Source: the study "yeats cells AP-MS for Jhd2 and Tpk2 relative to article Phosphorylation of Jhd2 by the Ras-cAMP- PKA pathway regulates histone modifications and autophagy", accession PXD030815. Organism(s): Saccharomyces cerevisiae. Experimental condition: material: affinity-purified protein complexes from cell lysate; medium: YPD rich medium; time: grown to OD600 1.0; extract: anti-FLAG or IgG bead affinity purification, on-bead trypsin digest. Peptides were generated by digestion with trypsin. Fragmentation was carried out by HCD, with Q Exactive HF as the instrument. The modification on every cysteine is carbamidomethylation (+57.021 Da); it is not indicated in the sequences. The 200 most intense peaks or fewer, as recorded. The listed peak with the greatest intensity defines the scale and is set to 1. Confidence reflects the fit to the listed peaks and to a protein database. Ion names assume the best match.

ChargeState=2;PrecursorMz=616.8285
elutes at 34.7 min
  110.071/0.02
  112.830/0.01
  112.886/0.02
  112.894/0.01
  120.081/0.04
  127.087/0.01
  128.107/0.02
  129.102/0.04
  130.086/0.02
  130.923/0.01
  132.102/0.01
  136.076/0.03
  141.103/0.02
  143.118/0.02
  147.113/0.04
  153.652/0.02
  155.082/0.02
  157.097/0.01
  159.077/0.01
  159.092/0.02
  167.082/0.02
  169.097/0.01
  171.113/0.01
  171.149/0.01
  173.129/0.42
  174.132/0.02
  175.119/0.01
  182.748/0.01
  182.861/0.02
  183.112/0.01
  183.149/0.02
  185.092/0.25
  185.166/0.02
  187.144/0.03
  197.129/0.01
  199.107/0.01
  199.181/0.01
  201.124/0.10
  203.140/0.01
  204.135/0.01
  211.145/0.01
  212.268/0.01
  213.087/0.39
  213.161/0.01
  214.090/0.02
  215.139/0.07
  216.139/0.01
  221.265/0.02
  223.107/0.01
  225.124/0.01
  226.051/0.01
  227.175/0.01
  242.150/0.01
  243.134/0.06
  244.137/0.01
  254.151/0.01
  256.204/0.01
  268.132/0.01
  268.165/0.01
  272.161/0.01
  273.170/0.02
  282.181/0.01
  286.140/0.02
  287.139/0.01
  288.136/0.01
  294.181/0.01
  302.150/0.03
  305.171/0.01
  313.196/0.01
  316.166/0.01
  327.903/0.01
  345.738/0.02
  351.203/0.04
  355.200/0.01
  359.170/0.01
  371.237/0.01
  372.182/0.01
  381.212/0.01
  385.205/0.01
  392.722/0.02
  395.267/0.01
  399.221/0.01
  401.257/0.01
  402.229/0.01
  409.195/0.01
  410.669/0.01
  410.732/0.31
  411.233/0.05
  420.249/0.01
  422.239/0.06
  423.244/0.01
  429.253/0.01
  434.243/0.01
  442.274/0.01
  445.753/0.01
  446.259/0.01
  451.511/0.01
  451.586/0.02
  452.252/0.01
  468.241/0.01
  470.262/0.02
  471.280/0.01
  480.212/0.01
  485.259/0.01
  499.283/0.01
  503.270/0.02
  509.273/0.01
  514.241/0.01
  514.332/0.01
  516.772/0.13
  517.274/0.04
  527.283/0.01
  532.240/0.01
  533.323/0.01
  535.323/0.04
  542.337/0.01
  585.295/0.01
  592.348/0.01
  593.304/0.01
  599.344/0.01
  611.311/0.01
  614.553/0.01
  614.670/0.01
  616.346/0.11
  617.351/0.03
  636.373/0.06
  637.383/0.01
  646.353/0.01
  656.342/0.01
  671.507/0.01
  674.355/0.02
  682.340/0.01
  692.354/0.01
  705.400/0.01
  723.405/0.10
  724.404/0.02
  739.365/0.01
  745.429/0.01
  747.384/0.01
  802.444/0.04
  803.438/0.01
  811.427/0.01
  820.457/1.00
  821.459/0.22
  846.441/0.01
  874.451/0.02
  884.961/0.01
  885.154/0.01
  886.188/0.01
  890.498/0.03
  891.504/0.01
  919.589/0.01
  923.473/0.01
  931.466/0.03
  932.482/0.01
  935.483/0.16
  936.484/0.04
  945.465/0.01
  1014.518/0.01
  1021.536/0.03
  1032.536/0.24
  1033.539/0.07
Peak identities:
- 147.113: y1 +K
- 294.181: y2 +F
- 351.203: y3 +G
- 422.239: y4 +A
- 535.323: y5 +L
- 636.373: y6 +T
- 723.405: y7 +S
- 820.457: y8 +P
- 410.732: y8++
- 935.483: y9 +D
- 468.241: y9++
- 1032.536: y10 +P
- 516.772: y10++
- 201.124: b2 +SL
- 811.427: b8
- 129.102: y1-H2O
- 130.086: y1-NH3
- 705.400: y7-H2O
- 802.444: y8-H2O
- 1014.518: y10-H2O
- 183.112: b2-H2O
- 173.129: a2
- 157.097: internal PS-CO
- 167.082: internal PS-H2O
- 183.149: internal LP-CO
- 185.092: internal PS
- 187.144: internal TL-CO
- 197.129: internal TL-H2O
- 211.145: internal LP
- 213.087: internal PD
- 215.139: internal TL
- 242.150: internal LAG
- 268.132: internal PST-H2O
- 286.140: internal PST
- 399.221: internal PSTL
- 470.262: internal PSTLA
- 527.283: internal PSTLAG
- 120.081: imm. F
- 174.132: a2 isotope
- 214.090: internal PD isotope
- 411.233: y8++ isotope
- 423.244: y4 isotope
- 517.274: y10++ isotope
- 724.404: y7 isotope
- 821.459: y8 isotope
- 936.484: y9 isotope
- 1033.539: y10 isotope
Best match: SLPDPSTLAGFK, 99%
Mods: none
Calculated monoisotopic mass: 1231.6449 Da
Precursor mass error: -2.0 ppm
Cleavages seen: 10 of 11
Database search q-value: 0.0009
Taxon: Saccharomyces cerevisiae
Measured neutral mass: 1231.642 Da
Termini: one end was not made by the enzyme